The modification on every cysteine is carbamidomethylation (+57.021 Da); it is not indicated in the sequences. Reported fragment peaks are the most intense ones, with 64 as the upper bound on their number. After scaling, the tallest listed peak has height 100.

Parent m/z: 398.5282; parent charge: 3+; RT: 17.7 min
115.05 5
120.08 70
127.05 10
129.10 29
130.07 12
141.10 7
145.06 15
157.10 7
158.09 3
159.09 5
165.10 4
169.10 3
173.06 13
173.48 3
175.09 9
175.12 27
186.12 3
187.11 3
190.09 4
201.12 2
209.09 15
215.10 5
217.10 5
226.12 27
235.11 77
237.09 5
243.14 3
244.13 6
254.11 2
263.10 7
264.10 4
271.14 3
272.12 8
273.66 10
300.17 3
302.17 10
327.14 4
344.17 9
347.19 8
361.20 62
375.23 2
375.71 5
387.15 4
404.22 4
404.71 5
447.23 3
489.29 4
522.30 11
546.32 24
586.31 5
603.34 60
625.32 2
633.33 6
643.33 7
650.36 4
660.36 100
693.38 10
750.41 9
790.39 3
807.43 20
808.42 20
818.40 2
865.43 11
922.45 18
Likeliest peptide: DGVDFGK(gg)WR [0.99]
Modified residues: a diglycine remnant of ubiquitin on K7; Intensity explained: 69%; Protein: Fructose-bisphosphate aldolase B (Aldob, Q91Y97); Position in protein: 141-149; Measured neutral mass: 1192.563 Da
Identified fragments:
* 660.36 = y4
* 235.11 = int(DF-CO)
* 120.08 = immonium F
* 361.20 = y2
* 603.34 = y3
* 129.10 = int(GV-CO)
* 175.12 = y1
* 807.43 = y5
* 922.45 = y6
* 145.06 = a2
* 173.06 = b2
* 302.17 = y3²⁺
* 344.17 = y2-NH3
* 272.12 = b3
* 263.10 = int(DF)
* 157.10 = int(GV)
* 643.33 = y4-NH3
* 244.13 = a3
* 215.10 = int(VD)
* 586.31 = y3-NH3
* 159.09 = immonium W
* 404.22 = y5²⁺
* 387.15 = b4
* 187.11 = int(VD-CO)
* 447.23 = int(FGK(gg))
* 300.17 = int(GK(gg))
* 790.39 = y5-NH3
* 158.09 = y1-NH3
* 254.11 = b3-H2O

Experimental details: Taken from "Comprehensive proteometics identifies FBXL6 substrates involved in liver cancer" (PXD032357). Organism of origin: Mus musculus. Experimental condition: material: liver tissue; health: hepatocellular carcinoma. Digested with trypsin. Acquisition: HCD on Orbitrap Fusion.